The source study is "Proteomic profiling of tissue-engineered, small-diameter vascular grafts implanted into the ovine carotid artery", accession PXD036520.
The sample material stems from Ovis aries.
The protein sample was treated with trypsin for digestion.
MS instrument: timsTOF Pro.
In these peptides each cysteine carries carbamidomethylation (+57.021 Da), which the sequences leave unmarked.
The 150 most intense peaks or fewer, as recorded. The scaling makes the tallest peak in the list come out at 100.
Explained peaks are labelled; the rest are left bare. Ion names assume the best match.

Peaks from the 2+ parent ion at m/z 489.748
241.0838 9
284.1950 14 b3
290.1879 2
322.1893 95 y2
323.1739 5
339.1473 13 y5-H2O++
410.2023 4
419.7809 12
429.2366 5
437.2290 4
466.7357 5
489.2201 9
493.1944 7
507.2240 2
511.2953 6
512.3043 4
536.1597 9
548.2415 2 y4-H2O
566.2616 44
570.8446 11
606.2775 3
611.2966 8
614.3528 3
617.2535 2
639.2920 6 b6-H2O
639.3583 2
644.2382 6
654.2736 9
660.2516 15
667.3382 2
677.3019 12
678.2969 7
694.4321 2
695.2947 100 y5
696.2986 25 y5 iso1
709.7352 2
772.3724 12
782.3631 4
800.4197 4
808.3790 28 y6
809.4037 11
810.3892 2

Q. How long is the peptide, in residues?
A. Number of residues: 8.

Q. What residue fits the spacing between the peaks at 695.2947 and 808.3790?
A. The step is 113.0843; leucine or isoleucine (L/I) has residue mass 113.0841 and matches it.

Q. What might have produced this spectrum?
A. GLLEEDFR - 0.99

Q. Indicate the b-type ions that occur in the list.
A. b3.

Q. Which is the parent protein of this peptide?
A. Serine hydroxymethyltransferase, cytosolic (SHMT1, P35623), residues 412 to 419.

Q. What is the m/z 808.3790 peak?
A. The peak at m/z 808.3790 is y6: the last 6 residues (LEEDFR), charge 1+.